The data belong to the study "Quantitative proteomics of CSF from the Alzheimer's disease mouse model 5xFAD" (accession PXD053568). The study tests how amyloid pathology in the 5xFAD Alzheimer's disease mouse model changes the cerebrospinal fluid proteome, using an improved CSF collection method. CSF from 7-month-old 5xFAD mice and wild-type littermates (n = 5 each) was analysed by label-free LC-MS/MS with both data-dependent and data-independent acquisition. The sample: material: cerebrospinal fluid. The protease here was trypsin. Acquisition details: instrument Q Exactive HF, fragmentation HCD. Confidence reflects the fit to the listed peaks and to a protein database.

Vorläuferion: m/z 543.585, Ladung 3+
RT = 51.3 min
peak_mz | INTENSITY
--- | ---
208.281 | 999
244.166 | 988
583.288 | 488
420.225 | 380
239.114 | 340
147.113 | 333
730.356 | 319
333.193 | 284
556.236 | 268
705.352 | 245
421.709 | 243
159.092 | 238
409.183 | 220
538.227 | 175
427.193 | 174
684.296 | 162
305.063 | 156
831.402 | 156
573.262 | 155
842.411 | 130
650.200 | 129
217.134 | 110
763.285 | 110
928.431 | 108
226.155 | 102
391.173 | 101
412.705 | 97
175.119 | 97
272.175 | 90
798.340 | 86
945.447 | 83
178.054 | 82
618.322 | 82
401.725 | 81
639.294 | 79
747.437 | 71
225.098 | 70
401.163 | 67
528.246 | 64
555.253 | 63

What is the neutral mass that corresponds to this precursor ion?
First m/z − 1.00728, then × 3: 1627.733 Da.

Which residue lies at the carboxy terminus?
The residue is lysine (K).

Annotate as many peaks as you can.
y1 +K 147.11; y2 +W 333.19; y3 +S 420.23; y4 +Y 583.29; y5 +F 730.36; y6 +T 831.40; y7 +N 945.45; b2 +HT 239.11; b4 +ST 427.19; b5 +E 556.24; b6 +Q 684.30; b7 +N 798.34; y8-18^2 528.25; b4-18 409.18; b5-18 538.23; immonium W 159.09

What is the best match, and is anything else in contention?
HTSTEQNTFYSWK
How sure: firm

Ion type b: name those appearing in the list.
b2, b4, b5, b6 and b7.

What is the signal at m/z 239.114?
The peak at m/z 239.114 is b2: the first 2 residues (HT), charge 1+.

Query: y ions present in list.
y1, y2, y3, y4, y5, y6 and y7.

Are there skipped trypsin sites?
Count: 0.